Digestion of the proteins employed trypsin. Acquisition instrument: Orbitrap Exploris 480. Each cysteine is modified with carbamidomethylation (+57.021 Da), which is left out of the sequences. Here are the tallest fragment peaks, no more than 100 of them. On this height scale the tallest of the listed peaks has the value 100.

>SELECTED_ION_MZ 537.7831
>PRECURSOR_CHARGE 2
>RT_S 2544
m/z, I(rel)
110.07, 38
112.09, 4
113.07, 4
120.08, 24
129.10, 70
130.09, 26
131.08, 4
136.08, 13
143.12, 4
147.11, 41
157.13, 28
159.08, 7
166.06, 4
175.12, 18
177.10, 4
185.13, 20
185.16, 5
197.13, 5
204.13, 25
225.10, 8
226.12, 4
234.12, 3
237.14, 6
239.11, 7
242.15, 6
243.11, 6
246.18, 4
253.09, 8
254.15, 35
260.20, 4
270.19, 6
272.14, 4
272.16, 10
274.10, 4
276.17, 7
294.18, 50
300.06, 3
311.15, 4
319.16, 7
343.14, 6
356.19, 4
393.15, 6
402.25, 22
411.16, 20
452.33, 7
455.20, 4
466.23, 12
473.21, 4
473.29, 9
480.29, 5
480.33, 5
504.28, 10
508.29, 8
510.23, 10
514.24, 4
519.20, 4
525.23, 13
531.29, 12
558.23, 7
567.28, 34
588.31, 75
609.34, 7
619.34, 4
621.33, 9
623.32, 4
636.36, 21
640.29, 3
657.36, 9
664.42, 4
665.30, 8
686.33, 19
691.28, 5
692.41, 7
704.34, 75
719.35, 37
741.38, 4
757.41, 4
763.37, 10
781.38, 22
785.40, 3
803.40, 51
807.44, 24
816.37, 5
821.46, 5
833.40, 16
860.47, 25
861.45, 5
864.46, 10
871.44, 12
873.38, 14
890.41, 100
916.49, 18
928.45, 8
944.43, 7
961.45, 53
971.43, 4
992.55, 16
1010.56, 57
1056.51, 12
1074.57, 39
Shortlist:
1. GTIVHTGDFK [very strong, 99%]
Modified residues: none | Chemical formula: C48H75N13O15 | Intensity explained: 39% | Cleavages seen: 7 of 9 | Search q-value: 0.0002 | Measured neutral mass: 1073.552 Da | Stretches of unproven order: G1-T2, G7-D8
Fragment assignments:
110.07 → imm(H)
120.08 → imm(F)
129.10 → y1-H2O
130.09 → y1-NH3
131.08 → a2
147.11 → y1
159.08 → b2
254.15 → b3-H2O
272.16 → b3
274.10 → TGD internal
276.17 → y2-H2O
294.18 → y2
411.16 → HTGD internal
466.23 → y4
480.29 → a5
508.29 → b5
567.28 → y5
609.34 → b6
686.33 → y6-H2O
704.34 → y6
763.37 → b8-H2O
781.38 → b8
785.40 → y7-H2O
803.40 → y7
916.49 → y8
928.45 → b9